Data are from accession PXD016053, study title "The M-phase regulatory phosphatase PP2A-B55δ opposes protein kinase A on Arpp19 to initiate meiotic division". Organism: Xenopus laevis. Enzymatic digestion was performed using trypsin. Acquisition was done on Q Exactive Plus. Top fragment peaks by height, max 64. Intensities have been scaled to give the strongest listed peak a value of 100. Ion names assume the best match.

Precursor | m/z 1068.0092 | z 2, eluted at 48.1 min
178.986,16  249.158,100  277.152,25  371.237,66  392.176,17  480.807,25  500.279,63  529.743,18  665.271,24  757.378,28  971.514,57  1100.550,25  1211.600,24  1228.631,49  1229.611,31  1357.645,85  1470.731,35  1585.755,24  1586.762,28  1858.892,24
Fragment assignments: 371.24 = y3+, 500.28 = y4+, 757.38 = y6+, 971.51 = y8+, 1100.55 = y9+, 1357.65 = y11+, 1470.73 = y12+, 1585.76 = y13+, 277.15 = b2+, 392.18 = b3+, 665.27 = b6+, 249.16 = a2+, 1586.76 = y13+ M+1
Best hit: YIDSADLEQETLQEEPVR
Chance of being right: 99%
Other contenders: -
Mods: none | Monoisotopic mass: 2134.0066 Da | Backbone bonds with an ion: 10 of 17 | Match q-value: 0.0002 | Residues the ladder does not order: Y1-I2, S4-A5, E8-Q9, T11-L12, Q13-E14, P16-R18